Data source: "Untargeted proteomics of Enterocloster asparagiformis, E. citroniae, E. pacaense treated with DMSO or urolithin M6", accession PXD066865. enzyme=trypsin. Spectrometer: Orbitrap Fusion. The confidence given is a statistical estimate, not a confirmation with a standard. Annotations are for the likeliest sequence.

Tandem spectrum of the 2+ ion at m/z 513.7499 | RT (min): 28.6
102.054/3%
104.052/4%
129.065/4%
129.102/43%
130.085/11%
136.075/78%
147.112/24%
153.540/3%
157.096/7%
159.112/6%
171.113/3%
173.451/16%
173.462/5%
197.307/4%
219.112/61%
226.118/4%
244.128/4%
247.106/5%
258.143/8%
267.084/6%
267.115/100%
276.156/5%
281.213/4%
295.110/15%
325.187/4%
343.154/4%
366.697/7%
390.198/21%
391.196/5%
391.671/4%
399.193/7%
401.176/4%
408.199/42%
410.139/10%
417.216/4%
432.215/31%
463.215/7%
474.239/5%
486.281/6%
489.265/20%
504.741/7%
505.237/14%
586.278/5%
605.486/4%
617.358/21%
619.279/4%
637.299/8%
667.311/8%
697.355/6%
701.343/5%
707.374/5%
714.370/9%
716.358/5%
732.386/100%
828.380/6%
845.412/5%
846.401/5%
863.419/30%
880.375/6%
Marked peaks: {"y1": 147.112, "y2": 276.156, "y3": 390.198, "y4": 489.265, "y5": 617.358, "y6": 732.386, "y6++": 366.697, "y7": 863.419, "y7++": 432.215, "b2": 295.110, "b3": 410.139, "b5": 637.299, "b7": 880.375, "y1-H2O": 129.102, "y1-NH3": 130.085, "y2-H2O": 258.143, "y6-H2O": 714.370, "y7-H2O": 845.412, "y7-NH3": 846.401, "a2": 267.115, "p-H2O++": 504.741, "p-NH3++": 505.237, "int DK": 244.128, "int MDKV": 474.239, "immonium E": 102.054, "immonium M": 104.052, "immonium Y": 136.075}
Ranked matches:
- YMDKVNEK, firm
Calculated mass: 1025.4852 Da
Explained intensity: 69%
Bond coverage: 7 of 7
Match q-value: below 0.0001
Protein: Pyruvate flavodoxin/ferredoxin oxidoreductase, thiamine diP-binding domain protein (CLOSTASPAR_03271, C0D1Y2)
Position in protein: 246-253
Observed mass: 1025.485 Da